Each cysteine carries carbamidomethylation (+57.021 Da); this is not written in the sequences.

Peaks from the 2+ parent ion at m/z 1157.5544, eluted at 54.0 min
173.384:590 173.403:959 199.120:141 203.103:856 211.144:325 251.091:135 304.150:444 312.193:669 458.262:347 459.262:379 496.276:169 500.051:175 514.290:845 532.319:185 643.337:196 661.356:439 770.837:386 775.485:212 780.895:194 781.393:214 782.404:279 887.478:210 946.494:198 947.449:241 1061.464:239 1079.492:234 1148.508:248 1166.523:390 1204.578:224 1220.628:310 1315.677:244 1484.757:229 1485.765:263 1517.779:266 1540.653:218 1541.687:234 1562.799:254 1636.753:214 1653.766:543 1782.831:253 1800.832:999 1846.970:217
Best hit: GGTAYFAEGPGASPNYIFPLTPS (90%)
Mods: none; Molecular formula: C108H152N24O33; Calculated mass: 2313.0954 Da; Matched intensity: 55%; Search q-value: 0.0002; Order not fixed by the main ion series: G1-E8, G9-A12, P14-Y16, P19-L20, P22-S23
Assigned peaks: 203.10 [y2], 211.14 [internal PL], 304.15 [y3], 312.19 [internal PLT], 459.26 [internal FPLT], 496.28 [y5-H2O], 514.29 [y5], 643.34 [y6-H2O], 661.36 [y6], 1061.46 [b12-H2O], 1079.49 [b12], 1148.51 [b13-H2O], 1166.52 [b13], 1517.78 [y15], 1540.65 [b16], 1636.75 [b17-NH3], 1653.77 [b17], 1782.83 [b18-H2O], 1800.83 [b18]

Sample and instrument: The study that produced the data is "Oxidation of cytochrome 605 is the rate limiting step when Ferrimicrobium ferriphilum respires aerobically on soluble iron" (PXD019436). The sample derives from Ferrimicrobium acidiphilum DSM 19497. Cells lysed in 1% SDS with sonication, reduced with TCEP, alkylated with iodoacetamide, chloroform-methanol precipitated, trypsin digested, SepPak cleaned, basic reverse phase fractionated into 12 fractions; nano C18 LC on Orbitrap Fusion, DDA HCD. The sample: run type: fraction series; strain: DSM 19497; material: cells; fraction: basic reverse phase fraction 01. The proteins underwent trypsin digestion. The measurements used Orbitrap Fusion as the mass spectrometer and HCD for fragmentation.